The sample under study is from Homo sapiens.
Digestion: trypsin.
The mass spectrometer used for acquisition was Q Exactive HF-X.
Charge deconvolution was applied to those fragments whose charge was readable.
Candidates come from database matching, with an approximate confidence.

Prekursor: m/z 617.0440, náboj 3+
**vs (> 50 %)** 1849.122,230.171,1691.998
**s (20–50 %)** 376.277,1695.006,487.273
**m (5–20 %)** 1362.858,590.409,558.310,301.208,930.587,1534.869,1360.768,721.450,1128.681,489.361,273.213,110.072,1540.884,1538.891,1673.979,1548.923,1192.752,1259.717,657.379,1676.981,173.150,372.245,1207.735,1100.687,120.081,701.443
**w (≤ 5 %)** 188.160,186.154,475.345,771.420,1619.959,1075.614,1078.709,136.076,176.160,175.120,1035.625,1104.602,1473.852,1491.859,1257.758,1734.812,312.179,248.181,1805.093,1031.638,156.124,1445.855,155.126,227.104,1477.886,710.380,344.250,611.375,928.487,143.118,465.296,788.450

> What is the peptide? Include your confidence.
(+229.16)-AADAVNK(+229.16)MTIK(+229.16)
Assignment confidence: 0.99

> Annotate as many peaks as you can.
230.171 = tag ion | 273.213 = a1 | 301.208 = b1 | 344.250 = a2 | 372.245 = b2 | 376.277 = y1 | 487.273 = b3 | 489.361 = y2 | 558.310 = b4 | 590.409 = y3 | 611.375 = precursor-NH3+++ | 657.379 = b5 | 721.450 = y4 | 771.420 = b6 | 1078.709 = y5 | 1100.687 = a7 | 1128.681 = b7 | 1192.752 = y6 | 1259.717 = b8 | 1360.768 = b9 | 1362.858 = y8 | 1445.855 = a10 | 1473.852 = b10 | 1477.886 = y9 | 1548.923 = y10 | 1849.122 = precursor

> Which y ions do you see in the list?
y1, y2, y3, y4, y5, y6, y8, y9 and y10.

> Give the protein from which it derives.
Sorting nexin-2 (SNX2, O60749), residues 288 to 298.

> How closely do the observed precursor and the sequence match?
Using the theoretical m/z of 617.0443, one obtains an error of -0.5 ppm.

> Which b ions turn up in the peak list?
b1, b2, b3, b4, b5, b6, b7, b8, b9 and b10.